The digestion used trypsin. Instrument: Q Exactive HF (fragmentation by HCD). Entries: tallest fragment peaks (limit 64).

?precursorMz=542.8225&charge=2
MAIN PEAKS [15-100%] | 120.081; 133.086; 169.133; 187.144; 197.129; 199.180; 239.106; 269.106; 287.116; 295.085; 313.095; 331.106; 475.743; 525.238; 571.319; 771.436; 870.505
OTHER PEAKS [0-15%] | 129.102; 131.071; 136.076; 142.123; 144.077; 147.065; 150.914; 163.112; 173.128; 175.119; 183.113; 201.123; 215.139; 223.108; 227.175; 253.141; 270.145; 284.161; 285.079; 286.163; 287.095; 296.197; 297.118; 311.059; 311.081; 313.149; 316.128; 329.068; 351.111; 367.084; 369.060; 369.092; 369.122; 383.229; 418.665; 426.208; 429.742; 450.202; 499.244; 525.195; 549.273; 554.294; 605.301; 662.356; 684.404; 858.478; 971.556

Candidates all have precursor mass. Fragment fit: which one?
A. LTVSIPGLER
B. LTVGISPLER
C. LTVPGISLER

Option A. Match counts for b and y ions: 8 for A, 5 for B and 5 for C.

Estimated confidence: firm
Peak identities:
175.119 → y1
187.144 → a2
197.129 → b2-H2O
215.139 → b2
286.163 → y5^2
296.197 → b3-H2O
383.229 → b4-H2O
554.294 → y5-NH3
571.319 → y5
684.404 → y6
771.436 → y7
870.505 → y8
971.556 → y9